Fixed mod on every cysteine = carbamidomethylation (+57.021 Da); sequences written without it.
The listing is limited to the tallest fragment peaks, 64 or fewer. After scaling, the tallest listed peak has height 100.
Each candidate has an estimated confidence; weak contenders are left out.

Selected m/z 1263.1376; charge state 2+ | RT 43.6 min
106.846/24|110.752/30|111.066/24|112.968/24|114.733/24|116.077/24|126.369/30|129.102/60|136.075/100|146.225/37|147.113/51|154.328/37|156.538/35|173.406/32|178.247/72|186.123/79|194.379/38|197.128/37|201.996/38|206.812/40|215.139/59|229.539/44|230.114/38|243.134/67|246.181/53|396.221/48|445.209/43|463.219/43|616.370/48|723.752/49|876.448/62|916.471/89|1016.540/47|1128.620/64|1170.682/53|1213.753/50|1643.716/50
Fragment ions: [(136.075, "Imm-Y"), (916.471, "y8"), (243.134, "b2"), (1128.620, "y10"), (876.448, "b8"), (129.102, "y1-H2O"), (215.139, "a2"), (246.181, "y2"), (147.113, "y1"), (616.370, "y5"), (463.219, "b4"), (445.209, "b4-H2O")]
Ranked matches:
1. EIYGLGKDYETQIVNGEEQIVK 90%
PTMs: none
Molecular formula: C112H177N27O39
Precursor error: -3.6 ppm
Bonds covered: 8 of 21
Taxon: Prevotella intermedia
Precursor neutral mass: 2524.261 Da
Order taken from the database: E1-I2, Y3-G4, L5-D8, Y9-Q12, I13-V14, N15-E17, E18-I20

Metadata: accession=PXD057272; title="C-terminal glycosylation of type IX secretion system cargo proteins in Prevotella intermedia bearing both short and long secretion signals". Derived from Prevotella intermedia ATCC 25611 = DSM 20706. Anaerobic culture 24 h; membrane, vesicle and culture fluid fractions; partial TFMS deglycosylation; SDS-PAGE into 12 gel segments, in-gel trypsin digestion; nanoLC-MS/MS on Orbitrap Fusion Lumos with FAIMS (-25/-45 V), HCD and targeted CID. Sample conditions: strain: ATCC 25611; medium: brain-heart infusion and tryptic soy broth with hemin, vitamin K and cysteine; time: 24 h growth. Digestion protease: trypsin. The data come from Orbitrap Fusion Lumos.